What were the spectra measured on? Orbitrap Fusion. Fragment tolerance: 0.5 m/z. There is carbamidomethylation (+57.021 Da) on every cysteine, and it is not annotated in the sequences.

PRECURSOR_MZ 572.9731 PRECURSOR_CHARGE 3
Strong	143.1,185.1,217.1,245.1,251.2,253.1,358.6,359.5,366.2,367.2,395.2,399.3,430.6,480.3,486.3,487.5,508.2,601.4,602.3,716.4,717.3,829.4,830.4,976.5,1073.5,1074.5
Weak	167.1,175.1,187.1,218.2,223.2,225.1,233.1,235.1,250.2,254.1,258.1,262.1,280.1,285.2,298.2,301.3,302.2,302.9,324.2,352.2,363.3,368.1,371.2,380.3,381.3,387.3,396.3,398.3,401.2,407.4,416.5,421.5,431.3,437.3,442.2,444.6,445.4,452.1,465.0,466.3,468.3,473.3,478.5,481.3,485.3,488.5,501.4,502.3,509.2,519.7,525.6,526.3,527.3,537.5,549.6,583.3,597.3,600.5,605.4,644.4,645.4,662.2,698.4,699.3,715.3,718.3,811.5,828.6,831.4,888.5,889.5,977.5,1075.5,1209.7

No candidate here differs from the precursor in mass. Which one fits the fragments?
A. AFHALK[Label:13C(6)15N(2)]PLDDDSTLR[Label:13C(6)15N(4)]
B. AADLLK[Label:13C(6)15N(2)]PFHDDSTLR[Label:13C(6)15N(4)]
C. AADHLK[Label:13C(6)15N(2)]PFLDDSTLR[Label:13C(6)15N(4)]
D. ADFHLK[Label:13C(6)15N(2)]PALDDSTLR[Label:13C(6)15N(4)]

C, namely AADHLK[Label:13C(6)15N(2)]PFLDDSTLR[Label:13C(6)15N(4)].

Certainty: 0.99
Peak annotations: y_6 716.4, y_4 486.3, y_5 601.4, y_7 829.4, y_9 1073.5, b_5 508.2, y_1 185.1, b_4 395.2, y_6 iso1 717.3, y_9 iso1 1074.5, y_8 976.5, y_7 iso1 830.4, b_2 143.1, y_5 iso1 602.3, y_3 399.3, y_9++ 537.5, b_6 644.4, y_8 iso1 977.5, y_11++ 662.2, b_5 iso1 509.2, y_10 1209.7, b_7++ 371.2, y_10++ 605.4, y_3-H2O 381.3, b_8++ 444.6, y_2-H2O 280.1, b_8 888.5, y_6-H2O 698.4, b_3 258.1, y_2 298.2, y_1-H2O 167.1, y_4-H2O 468.3, b_6 iso1 645.4, b_9++ 501.4, y_5-H2O 583.3